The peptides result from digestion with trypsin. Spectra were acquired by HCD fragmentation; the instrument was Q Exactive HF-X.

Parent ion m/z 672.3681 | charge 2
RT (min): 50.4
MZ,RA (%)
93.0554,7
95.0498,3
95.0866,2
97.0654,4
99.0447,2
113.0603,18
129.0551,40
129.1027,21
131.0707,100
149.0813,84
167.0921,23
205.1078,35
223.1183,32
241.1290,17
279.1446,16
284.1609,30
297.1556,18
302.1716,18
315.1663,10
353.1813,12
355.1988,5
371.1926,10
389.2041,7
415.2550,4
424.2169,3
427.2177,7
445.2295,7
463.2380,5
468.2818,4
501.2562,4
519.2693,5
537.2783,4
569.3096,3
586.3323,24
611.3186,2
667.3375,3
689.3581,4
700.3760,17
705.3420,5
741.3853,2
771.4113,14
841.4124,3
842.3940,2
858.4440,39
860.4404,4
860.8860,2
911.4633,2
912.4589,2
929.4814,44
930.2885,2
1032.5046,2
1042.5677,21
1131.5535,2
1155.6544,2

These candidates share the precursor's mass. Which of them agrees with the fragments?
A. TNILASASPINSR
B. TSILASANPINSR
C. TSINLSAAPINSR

Choice B (TSILASANPINSR).

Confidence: very strong, 99%
Ions assigned: 586.3323 is y5+; 700.3760 is y6+ +N; 771.4113 is y7+ +A; 858.4440 is y8+ +S; 929.4814 is y9+ +A; 1042.5677 is y10+ +L; 1155.6544 is y11+ +I; 302.1716 is b3+ +TSI; 415.2550 is b4+ +L; 569.3096 is y5-NH3+; 841.4124 is y8-NH3+; 911.4633 is y9-H2O+; 912.4589 is y9-NH3+; 284.1609 is b3-H2O+; 468.2818 is b5-H2O+; 741.3853 is b8-NH3+; 297.1556 is int INS-H2O; 315.1663 is int INS